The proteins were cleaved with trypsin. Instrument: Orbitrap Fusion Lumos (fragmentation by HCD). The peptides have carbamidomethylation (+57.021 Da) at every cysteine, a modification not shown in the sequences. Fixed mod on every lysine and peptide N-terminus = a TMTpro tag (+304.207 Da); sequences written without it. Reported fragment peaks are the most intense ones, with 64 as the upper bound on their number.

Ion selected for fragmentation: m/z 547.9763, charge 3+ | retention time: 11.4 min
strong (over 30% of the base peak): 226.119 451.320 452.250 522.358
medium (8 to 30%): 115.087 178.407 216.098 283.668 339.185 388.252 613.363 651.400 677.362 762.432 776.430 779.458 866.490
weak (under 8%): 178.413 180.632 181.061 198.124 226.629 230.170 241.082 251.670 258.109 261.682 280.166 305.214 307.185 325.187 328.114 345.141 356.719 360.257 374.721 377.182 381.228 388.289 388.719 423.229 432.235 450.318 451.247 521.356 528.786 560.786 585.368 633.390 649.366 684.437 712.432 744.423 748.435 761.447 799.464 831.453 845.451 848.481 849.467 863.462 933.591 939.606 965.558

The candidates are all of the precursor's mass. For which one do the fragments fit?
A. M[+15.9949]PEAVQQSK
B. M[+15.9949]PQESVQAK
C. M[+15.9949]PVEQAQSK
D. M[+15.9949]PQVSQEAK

M[+15.9949]PQVSQEAK (D).

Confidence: 99%
Peak identities: y1 = 451.320, y2 = 522.358, y2 2+ = 261.682, y3 = 651.400, y4 = 779.458, y5 = 866.490, y6 = 965.558, b1 = 452.250, b3 = 677.362, b4 = 776.430, b5 = 863.462, y3-H2O = 633.390, y4-H2O = 761.447, y4-NH3 = 762.432, y4-H2O 2+ = 381.228, y5-H2O = 848.481, y5-NH3 = 849.467, b3-CH4SO = 613.363, b4-CH4SO = 712.432, b5-CH4SO = 799.464, b5-H2O = 845.451, a3 = 649.366, a4 = 748.435, internal PQ-CO = 198.124, internal SQ = 216.098, internal PQ = 226.119, internal QE = 258.109, internal PQV = 325.187, internal SQE = 345.141, intact tag = 305.214